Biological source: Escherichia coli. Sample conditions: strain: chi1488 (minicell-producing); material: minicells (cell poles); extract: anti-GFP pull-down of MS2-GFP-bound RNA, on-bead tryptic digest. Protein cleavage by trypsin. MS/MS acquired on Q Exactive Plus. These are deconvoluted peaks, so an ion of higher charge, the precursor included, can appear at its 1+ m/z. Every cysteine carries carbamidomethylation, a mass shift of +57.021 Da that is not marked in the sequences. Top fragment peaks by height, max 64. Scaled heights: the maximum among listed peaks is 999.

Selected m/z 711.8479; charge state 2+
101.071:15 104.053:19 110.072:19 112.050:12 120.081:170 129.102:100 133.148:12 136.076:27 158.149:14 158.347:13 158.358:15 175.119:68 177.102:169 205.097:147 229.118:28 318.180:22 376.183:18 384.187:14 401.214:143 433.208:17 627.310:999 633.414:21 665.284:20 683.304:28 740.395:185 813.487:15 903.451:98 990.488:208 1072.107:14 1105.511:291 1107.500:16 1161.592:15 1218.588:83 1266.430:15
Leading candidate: GFLDSYIPEPER
Conf.: firm
Mods: none
Calculated monoisotopic mass: 1421.6827 Da
Cleavages seen: 8 of 11
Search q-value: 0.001
Protein: Elongation factor Tu (tufA, P0A6N3)
Residues: 194-205
Specificity: one end was not made by the enzyme
Peaks accounted for:
m/z 627.310: y5
m/z 1105.511: y9
m/z 990.488: y8
m/z 740.395: y6
m/z 120.081: imm. F
m/z 177.102: a2
m/z 205.097: b2
m/z 401.214: y3
m/z 903.451: y7
m/z 1218.588: y10
m/z 175.119: y1
m/z 229.118: int(LD)
m/z 683.304: b6
m/z 136.076: imm. Y
m/z 318.180: b3
m/z 433.208: b4
m/z 384.187: y3-NH3